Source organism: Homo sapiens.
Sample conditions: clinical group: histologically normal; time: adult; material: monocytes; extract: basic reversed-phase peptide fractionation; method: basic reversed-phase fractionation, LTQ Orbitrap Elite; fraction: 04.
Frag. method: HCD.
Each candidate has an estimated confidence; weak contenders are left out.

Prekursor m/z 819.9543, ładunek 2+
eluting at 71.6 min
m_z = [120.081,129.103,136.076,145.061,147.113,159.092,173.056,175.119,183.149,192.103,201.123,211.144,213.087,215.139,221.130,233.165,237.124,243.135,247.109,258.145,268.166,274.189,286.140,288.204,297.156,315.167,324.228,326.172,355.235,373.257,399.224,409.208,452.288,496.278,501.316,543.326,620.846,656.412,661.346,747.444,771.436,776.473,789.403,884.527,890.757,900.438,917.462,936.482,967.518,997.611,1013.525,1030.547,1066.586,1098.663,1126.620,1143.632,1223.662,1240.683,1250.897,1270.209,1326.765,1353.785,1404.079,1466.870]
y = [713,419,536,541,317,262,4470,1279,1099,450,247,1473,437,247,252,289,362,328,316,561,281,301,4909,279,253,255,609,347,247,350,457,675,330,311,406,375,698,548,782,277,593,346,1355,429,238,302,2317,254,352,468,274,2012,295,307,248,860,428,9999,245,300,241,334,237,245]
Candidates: {"(+43.01)-ELLPLLQQC(+57.02)QVVR": "99%"}
Modifications: carbamylation on the N-terminus and carbamidomethylation on C9
Molecular formula: C71H123N21O21S
Theoretical neutral mass: 1637.8923 Da
Precursor error: +1.1 ppm
Intensity explained: 73%
Bond coverage: 12 of 12
Protein: Ribonuclease inhibitor (RNH1, P13489)
Residues: 22-34
Order not fixed by the main ion series: none
Peak labels:
- y1 +R, 175.12
- y2 +V, 274.19
- y3 +V, 373.26
- y4 +Q, 501.32
- y5 +C(+57.02), 661.35
- y6 +Q, 789.40
- y7 +Q, 917.46
- y8 +L, 1030.55
- y9 +L, 1143.63
- y10 +P, 1240.68
- y10++, 620.85
- b1 +(+43.01)-E, 173.06
- b2 +L, 286.14
- b3 +L, 399.22
- b4 +P, 496.28
- y7-NH3, 900.44
- y8-NH3, 1013.53
- y10-NH3, 1223.66
- a1, 145.06
- a2, 258.15
- internal LP-CO, 183.15
- internal LP, 211.14
- internal LLP, 324.23
- internal LLQ, 355.24
- internal PLLQ, 452.29